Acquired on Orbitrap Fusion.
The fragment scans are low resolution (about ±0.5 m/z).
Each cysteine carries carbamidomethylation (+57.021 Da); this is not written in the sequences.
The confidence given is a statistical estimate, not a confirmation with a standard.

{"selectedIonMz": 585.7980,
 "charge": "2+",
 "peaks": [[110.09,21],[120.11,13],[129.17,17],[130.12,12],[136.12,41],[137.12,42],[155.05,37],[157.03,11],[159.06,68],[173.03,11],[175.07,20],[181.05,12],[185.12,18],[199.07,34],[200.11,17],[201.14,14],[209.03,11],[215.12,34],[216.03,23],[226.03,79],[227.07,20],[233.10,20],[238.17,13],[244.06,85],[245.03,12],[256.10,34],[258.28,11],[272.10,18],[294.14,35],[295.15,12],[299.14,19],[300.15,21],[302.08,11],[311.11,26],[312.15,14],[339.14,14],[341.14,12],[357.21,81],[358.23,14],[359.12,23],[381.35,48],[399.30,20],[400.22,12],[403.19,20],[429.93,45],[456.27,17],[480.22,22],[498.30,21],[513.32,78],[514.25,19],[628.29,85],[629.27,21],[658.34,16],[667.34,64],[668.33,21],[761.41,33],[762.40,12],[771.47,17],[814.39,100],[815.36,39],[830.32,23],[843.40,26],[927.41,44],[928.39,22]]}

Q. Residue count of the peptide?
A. Peptide length = 10 residues.

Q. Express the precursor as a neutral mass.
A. With 1.00728 as the proton mass, (m/z − 1.00728) × 2 = 1169.581 Da.

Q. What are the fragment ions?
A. 155.05 = y1+ | 256.10 = y2+ | 357.21 = y3+ | 456.27 = y4+ | 513.32 = y5+ | 628.29 = y6+ | 814.39 = y7+ | 927.41 = y8+ | 244.06 = b2+ | 658.34 = b5+ | 137.12 = y1-H2O+ | 238.17 = y2-H2O+ | 226.03 = b2-H2O+ | 339.14 = b3-H2O+ or y3-H2O+ | 159.06 = W immonium | 358.23 = y3+ iso1 | 514.25 = y5+ iso1 | 629.27 = y6+ iso1 | 815.36 = y7+ iso1 | 928.39 = y8+ iso1

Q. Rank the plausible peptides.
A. ENIWDGVTTK(+8), 99%

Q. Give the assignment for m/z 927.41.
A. m/z 927.41 corresponds to y8+, i.e. the last 8 residues (IWDGVTTK), charge 1+.

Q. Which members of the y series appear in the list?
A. y1, y2, y3, y4, y5, y6, y7 and y8.

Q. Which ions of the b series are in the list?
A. b2 and b5.

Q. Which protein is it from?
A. Protein kinase C beta type (PRKCB, P05771), residues 490 to 499.